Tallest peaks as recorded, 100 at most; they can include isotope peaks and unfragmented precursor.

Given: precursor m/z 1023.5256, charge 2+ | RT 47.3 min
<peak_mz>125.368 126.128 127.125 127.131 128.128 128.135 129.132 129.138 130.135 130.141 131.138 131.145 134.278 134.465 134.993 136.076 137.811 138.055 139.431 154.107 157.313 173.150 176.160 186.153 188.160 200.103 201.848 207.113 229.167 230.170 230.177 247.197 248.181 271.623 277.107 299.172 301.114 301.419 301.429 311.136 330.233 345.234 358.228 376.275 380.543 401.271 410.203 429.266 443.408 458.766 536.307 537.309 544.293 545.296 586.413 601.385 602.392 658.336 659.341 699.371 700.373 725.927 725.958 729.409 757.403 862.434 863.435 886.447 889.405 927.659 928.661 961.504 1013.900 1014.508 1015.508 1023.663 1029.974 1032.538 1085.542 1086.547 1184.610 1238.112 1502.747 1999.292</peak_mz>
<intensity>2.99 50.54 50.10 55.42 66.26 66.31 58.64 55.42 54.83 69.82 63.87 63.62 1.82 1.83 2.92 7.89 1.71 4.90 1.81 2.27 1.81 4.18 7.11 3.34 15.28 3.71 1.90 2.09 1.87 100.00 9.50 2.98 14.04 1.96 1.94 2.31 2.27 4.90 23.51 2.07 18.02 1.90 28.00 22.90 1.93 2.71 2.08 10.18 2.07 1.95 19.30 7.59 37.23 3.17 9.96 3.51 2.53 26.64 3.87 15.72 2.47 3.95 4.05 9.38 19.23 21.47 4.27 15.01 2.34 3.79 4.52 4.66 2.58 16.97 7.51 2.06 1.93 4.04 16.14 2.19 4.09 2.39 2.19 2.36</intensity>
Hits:
1. (+229.16)-QADNVEQAVYYC(+57.02)K(+229.16) (99%)
PTMs: a TMT 6/10/11-plex tag on the N-terminus, carbamidomethylation on C12 and a TMT 6/10/11-plex tag on K13 | Molecular formula: C84[13C]8H142N20[15N]2O28S | From protein: Activity-dependent neuroprotector homeobox protein (Adnp, Q9Z103) | Residues: 156-168 | Organism: Mus musculus | Order taken from the database: none
Explained peaks: 126.128 = reporter ion, 127.125 = reporter ion, 127.131 = reporter ion, 128.128 = reporter ion, 128.135 = reporter ion, 129.132 = reporter ion, 129.138 = reporter ion, 130.135 = reporter ion, 130.141 = reporter ion, 131.138 = reporter ion, 131.145 = reporter ion, 136.076 = Y immonium, 200.103 = int(QA), 230.170 = intact tag, 299.172 = int(QAV), 301.114 = int(ADN), 330.233 = a1, 358.228 = b1, 376.275 = y1, 401.271 = a2, 429.266 = b2, 536.307 = y2, 537.309 = y2+i, 544.293 = b3, 545.296 = b3+i, 658.336 = b4, 659.341 = b4+i, 699.371 = y3, 700.373 = y3+i, 729.409 = a5, 757.403 = b5, 862.434 = y4, 863.435 = y4+i, 886.447 = b6, 961.504 = y5, 1014.508 = b7, 1015.508 = b7+i, 1032.538 = y6, 1085.542 = b8, 1086.547 = b8+i, 1184.610 = b9, 1502.747 = y10

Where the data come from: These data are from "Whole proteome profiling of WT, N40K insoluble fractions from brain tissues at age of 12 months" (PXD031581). Sample from Mus musculus. The sample: run type: fraction series; material: hippocampus; time: 12 months of age; extract: RIPA-insoluble fraction (8 M urea, 2% SDS); tmt mix: wild type and N40K transgenic; fraction: 35. The digesting enzyme was trypsin. Mass spectrometer Q Exactive HF, fragmentation HCD.